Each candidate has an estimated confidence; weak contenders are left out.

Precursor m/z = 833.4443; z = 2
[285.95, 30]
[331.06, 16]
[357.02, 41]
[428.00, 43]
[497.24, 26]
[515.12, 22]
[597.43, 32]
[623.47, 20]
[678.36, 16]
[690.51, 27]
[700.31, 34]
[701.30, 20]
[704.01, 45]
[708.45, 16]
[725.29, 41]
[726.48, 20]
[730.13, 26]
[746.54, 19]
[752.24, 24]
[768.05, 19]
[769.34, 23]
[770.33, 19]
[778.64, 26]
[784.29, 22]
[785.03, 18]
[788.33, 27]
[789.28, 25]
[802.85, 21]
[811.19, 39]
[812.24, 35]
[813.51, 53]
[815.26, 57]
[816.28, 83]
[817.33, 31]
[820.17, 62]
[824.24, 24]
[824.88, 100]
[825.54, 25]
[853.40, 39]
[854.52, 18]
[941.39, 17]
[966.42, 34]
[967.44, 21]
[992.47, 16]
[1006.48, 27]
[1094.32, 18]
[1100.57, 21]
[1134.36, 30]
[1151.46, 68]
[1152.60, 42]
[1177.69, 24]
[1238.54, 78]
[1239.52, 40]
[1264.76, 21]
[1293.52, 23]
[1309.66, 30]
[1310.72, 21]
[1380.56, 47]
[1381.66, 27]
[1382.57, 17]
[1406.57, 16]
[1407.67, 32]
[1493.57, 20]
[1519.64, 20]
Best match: [Delta:H(2)C(2)]-MQAASGQLQQSHLLK
Confidence in the match: medium, 70%
Also possible: none
Explained peaks:
597.43,y5
725.29,y6
853.40,y7
966.42,y8
1094.32,y9
1151.46,y10
1238.54,y11
1309.66,y12
1380.56,y13
285.95,b2
357.02,b3
428.00,b4
515.12,b5
700.31,b7
941.39,b9
1293.52,b12
1406.57,b13
704.01,b13(2+)
1519.64,b14
497.24,b5-18
824.24,prec-18(2+)
701.30,b7 isotope
726.48,y6 isotope
854.52,y7 isotope
967.44,y8 isotope
1152.60,y10 isotope
1239.52,y11 isotope
1310.72,y12 isotope
1381.66,y13 isotope

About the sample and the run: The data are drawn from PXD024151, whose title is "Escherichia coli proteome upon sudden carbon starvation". Sample source (organism): Escherichia coli. The study compares the proteome of Escherichia coli in exponential growth in LB with cells that were suddenly shifted to carbon-free M9 salts for 4 hours. Each condition has two biological replicates, analysed label-free. Sample conditions: material: cells. The peptides result from digestion with trypsin. Instrument = LTQ Orbitrap Elite; fragmentation = CID. Fragment m/z values are accurate only to about 0.5.